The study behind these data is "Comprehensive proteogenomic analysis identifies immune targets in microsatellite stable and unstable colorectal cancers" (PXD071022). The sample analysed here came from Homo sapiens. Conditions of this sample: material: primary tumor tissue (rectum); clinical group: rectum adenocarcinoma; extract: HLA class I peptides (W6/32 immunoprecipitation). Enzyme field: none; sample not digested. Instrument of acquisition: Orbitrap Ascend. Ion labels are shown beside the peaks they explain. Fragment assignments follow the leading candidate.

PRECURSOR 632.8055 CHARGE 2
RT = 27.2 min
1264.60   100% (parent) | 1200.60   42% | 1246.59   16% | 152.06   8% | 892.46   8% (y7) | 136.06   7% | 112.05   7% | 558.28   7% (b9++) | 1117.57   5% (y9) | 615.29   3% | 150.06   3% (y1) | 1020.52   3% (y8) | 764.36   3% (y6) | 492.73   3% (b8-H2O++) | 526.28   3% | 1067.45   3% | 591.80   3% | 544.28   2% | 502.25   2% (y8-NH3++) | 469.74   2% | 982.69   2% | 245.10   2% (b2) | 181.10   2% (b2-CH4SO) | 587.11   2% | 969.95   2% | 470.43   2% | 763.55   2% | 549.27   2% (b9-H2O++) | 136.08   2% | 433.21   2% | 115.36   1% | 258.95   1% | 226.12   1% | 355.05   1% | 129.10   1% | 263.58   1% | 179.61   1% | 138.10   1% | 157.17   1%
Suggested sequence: M[Oxidation]PQKERESIM, probability 90%
Chemical formula: C51H89N15O18S2; Share of listed intensity explained: 54%; Backbone bonds with an ion: 5 of 9; Protein: Eukaryotic initiation factor 4A-III (EIF4A3, P38919); Taxon: Homo sapiens; Neutral mass: 1263.596 Da; Stretches of unproven order: E5-I9